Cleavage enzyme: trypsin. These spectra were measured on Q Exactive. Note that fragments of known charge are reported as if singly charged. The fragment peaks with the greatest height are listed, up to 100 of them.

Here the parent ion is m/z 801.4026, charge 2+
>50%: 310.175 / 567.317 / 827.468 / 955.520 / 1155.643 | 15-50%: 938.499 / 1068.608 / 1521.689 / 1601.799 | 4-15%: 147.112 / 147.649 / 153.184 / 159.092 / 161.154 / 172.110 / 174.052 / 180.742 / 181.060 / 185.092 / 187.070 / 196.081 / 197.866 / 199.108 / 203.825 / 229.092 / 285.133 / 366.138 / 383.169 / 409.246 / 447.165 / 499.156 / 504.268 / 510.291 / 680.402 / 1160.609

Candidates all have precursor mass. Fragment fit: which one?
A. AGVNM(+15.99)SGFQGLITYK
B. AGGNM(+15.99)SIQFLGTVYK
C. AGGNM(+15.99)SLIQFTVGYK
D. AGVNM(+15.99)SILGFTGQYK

B
Matching the b and y ions to the spectrum gives 2 for A, 11 for B, 7 for C and 2 for D.

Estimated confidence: 99%
Peak annotations: 147.112 [y1]; 229.092 [int GGN]; 310.175 [y2]; 383.169 [b5-CH4SO]; 409.246 [y3]; 447.165 [b5]; 510.291 [y4]; 567.317 [y5]; 680.402 [y6]; 827.468 [y7]; 938.499 [y8-NH3]; 955.520 [y8]; 1068.608 [y9]; 1155.643 [y10]; 1601.799 [precursor]